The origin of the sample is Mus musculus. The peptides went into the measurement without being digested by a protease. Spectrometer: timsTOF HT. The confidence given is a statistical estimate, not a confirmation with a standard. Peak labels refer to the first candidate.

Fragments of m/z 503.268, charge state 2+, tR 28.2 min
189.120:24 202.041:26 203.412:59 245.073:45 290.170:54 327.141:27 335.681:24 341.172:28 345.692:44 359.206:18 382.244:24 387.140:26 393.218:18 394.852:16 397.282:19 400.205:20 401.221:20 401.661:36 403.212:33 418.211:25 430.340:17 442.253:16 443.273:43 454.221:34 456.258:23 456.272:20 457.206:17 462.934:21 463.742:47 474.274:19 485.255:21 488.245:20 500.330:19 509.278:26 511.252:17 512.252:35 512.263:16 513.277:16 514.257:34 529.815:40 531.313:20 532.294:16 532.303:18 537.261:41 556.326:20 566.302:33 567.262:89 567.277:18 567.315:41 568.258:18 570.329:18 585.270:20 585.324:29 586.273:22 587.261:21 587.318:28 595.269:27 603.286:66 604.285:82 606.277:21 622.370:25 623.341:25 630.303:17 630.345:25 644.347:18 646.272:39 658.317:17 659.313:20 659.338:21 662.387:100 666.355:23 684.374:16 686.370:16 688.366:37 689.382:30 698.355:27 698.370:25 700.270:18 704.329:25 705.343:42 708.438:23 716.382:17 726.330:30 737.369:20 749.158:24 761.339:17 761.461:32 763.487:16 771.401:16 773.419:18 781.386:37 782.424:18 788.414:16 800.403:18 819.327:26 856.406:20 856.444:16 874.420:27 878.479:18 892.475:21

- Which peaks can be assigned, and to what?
  189.120 [y2], 245.073 [b2], 290.170 [y3], 400.205 [b7-H2O^2], 454.221 [b4-H2O], 585.270 [b5-H2O], 603.286 [b5], 662.387 [y6], 698.355 [b6-H2O], 761.461 [y7], 856.406 [b8-H2O], 874.420 [b8]

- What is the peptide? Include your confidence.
  EDVKMITGL
Conf.: probable

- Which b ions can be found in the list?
  b2, b5 and b8.

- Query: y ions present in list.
  y2, y3, y6 and y7.

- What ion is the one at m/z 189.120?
  That peak, m/z 189.120, is y2: the last 2 residues (GL), charge 1+.